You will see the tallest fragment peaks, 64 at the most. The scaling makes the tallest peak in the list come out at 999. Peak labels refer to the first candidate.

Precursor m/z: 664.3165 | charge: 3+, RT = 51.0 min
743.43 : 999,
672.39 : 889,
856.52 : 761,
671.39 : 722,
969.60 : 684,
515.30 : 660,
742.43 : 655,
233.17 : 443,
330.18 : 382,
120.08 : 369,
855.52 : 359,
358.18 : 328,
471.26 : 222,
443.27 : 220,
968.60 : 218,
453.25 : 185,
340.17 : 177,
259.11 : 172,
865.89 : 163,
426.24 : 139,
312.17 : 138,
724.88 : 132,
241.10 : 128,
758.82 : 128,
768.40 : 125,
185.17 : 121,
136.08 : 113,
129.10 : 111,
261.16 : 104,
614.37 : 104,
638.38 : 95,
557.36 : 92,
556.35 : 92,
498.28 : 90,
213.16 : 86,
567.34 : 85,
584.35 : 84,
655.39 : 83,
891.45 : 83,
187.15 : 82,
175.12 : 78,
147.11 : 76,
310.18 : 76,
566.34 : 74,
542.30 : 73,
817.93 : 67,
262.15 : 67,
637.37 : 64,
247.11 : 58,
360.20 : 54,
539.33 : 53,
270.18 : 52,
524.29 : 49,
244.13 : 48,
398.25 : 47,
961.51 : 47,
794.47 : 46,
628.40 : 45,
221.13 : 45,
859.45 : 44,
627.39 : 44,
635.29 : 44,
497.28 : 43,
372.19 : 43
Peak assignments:
F immonium: 120.08
y1-H2O: 129.10
Y immonium: 136.08
y1: 147.11
a2: 233.17
b2: 261.16
y2: 310.18
y10++: 635.29
y12++: 758.82
y14++: 865.89
Candidate sequences:
- FITISC(+57.02)HDC(+57.02)GFTELYK | 90%
Chemical formula: C89H131N21O27S2
Calculated monoisotopic mass: 1989.8965 Da
Matched intensity: 13%
Bond coverage: 5 of 15
Source protein: Zinc ribbon domain-containing protein (RAK27_03200, A0AAW9JM58)
Location: 39-54
Stretches of unproven order: F1-I2, T3-I4, S5-C6, H7-L14
Likely interfering peptide: GGSGVLLAGVPGVSR, charge 2, m/z 663.39; its peaks: y1 175.12, b4 259.11, y2 262.15, b5 358.18, b6 471.26, y5 515.30, b7 584.35, y6 614.37, b8 655.39, y7 671.39, y8 742.43, y9 855.52, y10 968.60

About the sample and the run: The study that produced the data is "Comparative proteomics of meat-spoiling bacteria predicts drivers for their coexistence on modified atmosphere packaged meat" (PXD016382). Recorded for this sample: material: bacterial cells; medium: meat simulation medium; time: exponential growth phase. Enzymatic digestion was performed using trypsin. Fragment spectra were generated by HCD and measured on Q Exactive HF-X.